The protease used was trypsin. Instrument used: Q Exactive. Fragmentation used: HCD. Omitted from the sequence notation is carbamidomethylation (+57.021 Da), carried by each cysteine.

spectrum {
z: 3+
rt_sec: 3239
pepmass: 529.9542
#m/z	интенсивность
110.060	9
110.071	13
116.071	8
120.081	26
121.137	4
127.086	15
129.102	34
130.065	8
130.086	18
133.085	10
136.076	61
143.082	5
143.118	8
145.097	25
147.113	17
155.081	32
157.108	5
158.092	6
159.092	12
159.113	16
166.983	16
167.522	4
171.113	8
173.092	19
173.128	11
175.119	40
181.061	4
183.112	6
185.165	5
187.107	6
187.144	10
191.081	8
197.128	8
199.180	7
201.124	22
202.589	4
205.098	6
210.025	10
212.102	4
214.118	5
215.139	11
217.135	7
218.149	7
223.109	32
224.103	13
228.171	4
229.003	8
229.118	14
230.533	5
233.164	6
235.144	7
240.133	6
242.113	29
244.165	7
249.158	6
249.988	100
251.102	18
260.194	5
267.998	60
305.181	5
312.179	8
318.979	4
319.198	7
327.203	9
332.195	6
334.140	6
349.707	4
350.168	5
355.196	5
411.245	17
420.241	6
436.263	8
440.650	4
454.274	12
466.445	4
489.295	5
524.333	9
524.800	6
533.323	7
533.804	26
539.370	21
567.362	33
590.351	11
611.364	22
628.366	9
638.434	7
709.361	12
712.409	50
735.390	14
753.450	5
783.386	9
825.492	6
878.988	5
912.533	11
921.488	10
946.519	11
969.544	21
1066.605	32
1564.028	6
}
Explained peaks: y1 +R at 175.119, y2 +H at 312.179, y3 +V at 411.245, y4 +I at 524.333, y5 +S at 611.364, y6 +T at 712.409, y7 +I at 825.492, y8 +S at 912.533, y9 +G at 969.544, y10 +P at 1066.605, y10 2+ at 533.804, b2 +AT at 173.092, y1-H2O at 157.108, y1-NH3 at 158.092, y10-H2O 2+ at 524.800, b2-H2O at 155.081, b3-H2O at 242.113, a2 at 145.097, internal SYV at 350.168, internal PGSI at 355.196, immonium H at 110.071, immonium Y at 136.076
Sequence: ATSYVPGSITSIVHR
Confidence: 99%
Chemical formula: C70H114N20O22
Theoretical neutral mass: 1586.8417 Da
Error: -0.6 ppm
Backbone bonds with an ion: 11 of 14
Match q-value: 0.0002
Neutral mass: 1586.841 Da
Order not shown by the fragments: A1-T2, S3-V5